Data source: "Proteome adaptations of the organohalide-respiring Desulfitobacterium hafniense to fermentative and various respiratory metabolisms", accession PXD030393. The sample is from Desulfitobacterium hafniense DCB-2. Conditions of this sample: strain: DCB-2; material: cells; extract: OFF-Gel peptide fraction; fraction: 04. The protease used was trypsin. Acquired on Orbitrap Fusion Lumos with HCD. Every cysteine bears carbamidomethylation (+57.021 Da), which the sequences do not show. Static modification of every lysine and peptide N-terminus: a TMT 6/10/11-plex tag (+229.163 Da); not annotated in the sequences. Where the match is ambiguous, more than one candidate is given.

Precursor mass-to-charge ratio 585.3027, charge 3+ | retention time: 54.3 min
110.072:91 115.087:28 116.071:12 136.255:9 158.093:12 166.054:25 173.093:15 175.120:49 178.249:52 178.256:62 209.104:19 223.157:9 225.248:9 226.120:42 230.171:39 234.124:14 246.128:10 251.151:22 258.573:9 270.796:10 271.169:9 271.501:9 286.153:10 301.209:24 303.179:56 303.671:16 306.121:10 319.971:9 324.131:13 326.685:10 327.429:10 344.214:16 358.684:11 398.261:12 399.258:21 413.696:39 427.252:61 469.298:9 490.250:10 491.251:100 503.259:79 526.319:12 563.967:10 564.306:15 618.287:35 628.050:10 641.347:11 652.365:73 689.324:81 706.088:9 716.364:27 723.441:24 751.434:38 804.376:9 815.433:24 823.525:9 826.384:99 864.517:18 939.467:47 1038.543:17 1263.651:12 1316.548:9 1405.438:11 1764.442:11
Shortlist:
- GGM[Oxidation]PQVLHADAEQR (near certain, 99%)
Modified residues: oxidation on M3
Elemental formula: C70[13C]4H121N22[15N]O24S
Precursor error: +4.7 ppm
Matched intensity: 68%
Cleavages seen: 10 of 13
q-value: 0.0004
Source protein: GTP-binding protein (Dhaf_4096, B8FTL3)
Location: 175-188
Taxon: Desulfitobacterium hafniense
Precursor neutral mass: 1752.886 Da
Residues whose order the peaks leave open: G1-G2, P4-Q5, A11-E12
Peaks accounted for: 175.120 y1 | 303.179 y2 | 503.259 y4 | 618.287 y5 | 689.324 y6 | 826.384 y7 | 413.696 y7^2+ | 939.467 y8 | 1038.543 y9 | 1263.651 y11 | 344.214 b2 | 491.251 b3 | 716.364 b5 | 815.433 b6 | 158.093 y1-NH3 | 286.153 y2-NH3 | 427.252 b3-CH4SO | 652.365 b5-CH4SO | 751.434 b6-CH4SO | 864.517 b7-CH4SO | 563.967 prec-CH4SO^3+ | 209.104 int(HA) | 223.157 int(LH-CO) | 226.120 int(PQ) | 251.151 int(LH) | 324.131 int(HAD) | 110.072 immonium H | 230.171 intact tag | 564.306 prec-CH4SO^3+ isotope